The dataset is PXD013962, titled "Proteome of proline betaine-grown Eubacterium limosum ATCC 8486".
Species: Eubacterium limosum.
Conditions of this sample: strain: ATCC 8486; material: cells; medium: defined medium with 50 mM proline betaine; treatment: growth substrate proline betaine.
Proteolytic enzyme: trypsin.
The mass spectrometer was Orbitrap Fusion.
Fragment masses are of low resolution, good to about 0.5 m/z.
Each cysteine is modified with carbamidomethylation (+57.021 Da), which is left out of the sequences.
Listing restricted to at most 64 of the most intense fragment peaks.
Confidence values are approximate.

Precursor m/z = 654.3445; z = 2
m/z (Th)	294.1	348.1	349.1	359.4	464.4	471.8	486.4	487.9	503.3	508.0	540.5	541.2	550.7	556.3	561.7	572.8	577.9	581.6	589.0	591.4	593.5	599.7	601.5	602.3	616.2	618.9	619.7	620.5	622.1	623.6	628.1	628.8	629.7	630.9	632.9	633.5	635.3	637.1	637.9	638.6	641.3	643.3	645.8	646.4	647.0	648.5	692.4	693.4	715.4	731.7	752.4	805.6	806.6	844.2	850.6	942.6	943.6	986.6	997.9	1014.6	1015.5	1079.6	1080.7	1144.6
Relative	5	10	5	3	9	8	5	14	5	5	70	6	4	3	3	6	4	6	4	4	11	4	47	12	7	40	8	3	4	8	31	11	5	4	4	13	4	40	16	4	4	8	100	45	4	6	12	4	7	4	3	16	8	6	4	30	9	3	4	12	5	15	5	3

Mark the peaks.
294.1 y2
348.1 b3-H2O
464.4 y4
471.8 y8(2+)
486.4 b4-NH3
503.3 b4
540.5 y9(2+)
593.5 y5
616.2 b5
645.8 p-H2O(2+)
692.4 y6
693.4 y6 isotope
715.4 b6
805.6 y7
806.6 y7 isotope
942.6 y8
943.6 y8 isotope
986.6 a9
1014.6 b9
1015.5 b9 isotope
1079.6 y9
1080.7 y9 isotope
1144.6 b10-NH3

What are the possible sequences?
NNHHIVEGIFK
Certainty: 99%

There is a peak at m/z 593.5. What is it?
Ion: y5. m/z: 593.5. Corresponds to the last 5 residues (EGIFK), charge 1+.

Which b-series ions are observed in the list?
b4, b5, b6 and b9.